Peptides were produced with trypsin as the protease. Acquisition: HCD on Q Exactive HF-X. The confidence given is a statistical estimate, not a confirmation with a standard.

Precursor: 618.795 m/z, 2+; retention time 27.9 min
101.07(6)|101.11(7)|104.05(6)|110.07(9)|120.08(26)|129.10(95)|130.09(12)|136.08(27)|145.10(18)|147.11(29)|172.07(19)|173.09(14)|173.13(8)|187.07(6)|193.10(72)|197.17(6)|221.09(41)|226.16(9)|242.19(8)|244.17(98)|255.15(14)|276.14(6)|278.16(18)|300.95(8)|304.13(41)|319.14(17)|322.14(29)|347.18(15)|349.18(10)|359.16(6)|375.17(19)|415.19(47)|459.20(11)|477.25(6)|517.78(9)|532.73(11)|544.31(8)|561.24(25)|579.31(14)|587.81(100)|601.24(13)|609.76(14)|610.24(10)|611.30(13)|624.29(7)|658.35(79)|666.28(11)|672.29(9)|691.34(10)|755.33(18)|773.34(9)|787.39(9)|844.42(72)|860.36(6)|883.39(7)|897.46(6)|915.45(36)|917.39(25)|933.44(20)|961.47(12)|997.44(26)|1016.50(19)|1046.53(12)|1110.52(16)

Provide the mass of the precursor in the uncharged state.
That works out to 1235.575 Da: (m/z − 1.00728) × 2.

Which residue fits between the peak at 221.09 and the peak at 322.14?
Subtraction gives 101.05, which matches the residue mass of threonine (T) (101.05).

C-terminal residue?
Lysine, K.

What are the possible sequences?
GYTAGEPTTDPK, 90%

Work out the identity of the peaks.
  244.17 y2
  129.10 y1-H2O
  658.35 y6
  193.10 a2
  844.42 y8
  415.19 internal-PTTD
  221.09 b2
  304.13 b3-H2O
  915.45 y9
  322.14 b3
  147.11 y1
  136.08 immonium Y
  561.24 b6-H2O
  1016.50 y10
  375.17 b4-H2O
  145.10 internal-TA-CO
  173.09 internal-TA
  130.09 y1-NH3
  226.16 y2-H2O
  787.39 y7
  101.11 immonium K
  187.07 internal-GE
  359.16 internal-TAGE

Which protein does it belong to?
Lipase chaperone (KII88_03015, A0AB35FYG5, Leuconostoc gelidum), residues 157 to 168.

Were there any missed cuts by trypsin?
It has none.

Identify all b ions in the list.
b2 and b3.